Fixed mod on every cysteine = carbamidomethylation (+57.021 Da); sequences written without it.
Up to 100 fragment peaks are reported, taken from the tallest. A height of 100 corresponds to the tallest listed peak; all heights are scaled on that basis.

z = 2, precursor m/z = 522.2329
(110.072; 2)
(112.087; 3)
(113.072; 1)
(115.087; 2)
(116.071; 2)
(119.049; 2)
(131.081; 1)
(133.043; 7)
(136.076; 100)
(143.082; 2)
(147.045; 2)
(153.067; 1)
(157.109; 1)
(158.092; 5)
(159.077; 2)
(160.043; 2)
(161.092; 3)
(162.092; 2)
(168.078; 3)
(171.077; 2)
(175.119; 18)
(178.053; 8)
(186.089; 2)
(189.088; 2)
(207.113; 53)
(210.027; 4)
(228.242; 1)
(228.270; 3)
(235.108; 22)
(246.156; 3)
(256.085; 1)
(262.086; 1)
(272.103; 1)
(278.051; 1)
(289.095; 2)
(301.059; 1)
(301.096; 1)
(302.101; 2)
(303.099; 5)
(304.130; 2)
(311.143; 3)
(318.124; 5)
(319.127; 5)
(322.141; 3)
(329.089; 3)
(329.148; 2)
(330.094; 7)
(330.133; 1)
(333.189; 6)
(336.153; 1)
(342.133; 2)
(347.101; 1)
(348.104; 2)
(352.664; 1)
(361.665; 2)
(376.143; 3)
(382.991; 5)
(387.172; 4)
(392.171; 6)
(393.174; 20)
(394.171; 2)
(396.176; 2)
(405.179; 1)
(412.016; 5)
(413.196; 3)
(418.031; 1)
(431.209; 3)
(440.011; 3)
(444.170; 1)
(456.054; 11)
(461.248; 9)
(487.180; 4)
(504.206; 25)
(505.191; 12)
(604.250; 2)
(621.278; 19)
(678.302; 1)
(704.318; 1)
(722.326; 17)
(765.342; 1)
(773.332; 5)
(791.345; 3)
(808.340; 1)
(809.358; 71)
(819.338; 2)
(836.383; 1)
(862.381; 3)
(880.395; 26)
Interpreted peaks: 175.119 = y1, 246.156 = y2, 333.189 = y3, 461.248 = y4, 621.278 = y5, 311.143 = y5^2, 722.326 = y6, 361.665 = y6^2, 809.358 = y7, 405.179 = y7^2, 880.395 = y8, 235.108 = b2, 322.141 = b3, 157.109 = y1-H2O, 158.092 = y1-NH3, 604.250 = y5-NH3, 704.318 = y6-H2O, 352.664 = y6-H2O^2, 791.345 = y7-H2O, 396.176 = y7-H2O^2, 862.381 = y8-H2O, 304.130 = b3-H2O, 207.113 = a2, 131.081 = int AS-CO, 159.077 = int AS, 161.092 = int ST-CO, 171.077 = int ST-H2O, 189.088 = int ST, 262.086 = int TC, 289.095 = int CQ, 112.087 = imm R-NH3, 133.043 = imm C(cam), 136.076 = imm Y
Matches:
1. YASTCQSAR (firm, 99%)
PTMs: only the fixed ones
Formula: C41H66N14O16S
Precursor mass error: +1.0 ppm
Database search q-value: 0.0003
Order not fixed by the main ion series: none

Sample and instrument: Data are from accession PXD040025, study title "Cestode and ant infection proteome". The sample derives from Temnothorax nylanderi. The peptides result from digestion with trypsin. Setup: Q Exactive HF, HCD.